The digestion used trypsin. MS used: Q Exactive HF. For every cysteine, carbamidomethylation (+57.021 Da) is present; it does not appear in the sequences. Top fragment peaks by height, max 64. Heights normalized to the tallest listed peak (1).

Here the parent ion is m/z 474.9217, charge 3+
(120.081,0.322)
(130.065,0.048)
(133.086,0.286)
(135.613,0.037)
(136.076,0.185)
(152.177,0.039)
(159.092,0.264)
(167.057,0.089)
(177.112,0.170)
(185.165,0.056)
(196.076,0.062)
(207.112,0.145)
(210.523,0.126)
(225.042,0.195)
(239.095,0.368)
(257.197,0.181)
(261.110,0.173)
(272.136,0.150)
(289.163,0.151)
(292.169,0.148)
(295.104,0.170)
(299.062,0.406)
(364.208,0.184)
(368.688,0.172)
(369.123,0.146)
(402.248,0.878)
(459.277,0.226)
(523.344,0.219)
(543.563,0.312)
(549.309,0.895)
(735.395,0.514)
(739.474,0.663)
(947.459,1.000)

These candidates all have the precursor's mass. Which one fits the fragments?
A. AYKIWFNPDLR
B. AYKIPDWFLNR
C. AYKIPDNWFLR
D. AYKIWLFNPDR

Option B: AYKIPDWFLNR.

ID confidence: near certain, 99%
Fragment annotation:
  120.08 F immonium
  136.08 Y immonium
  159.09 W immonium
  207.11 a2
  272.14 y2-NH3
  289.16 y2
  292.17 internal YK
  402.25 y3
  549.31 y4
  735.40 y5
  947.46 y7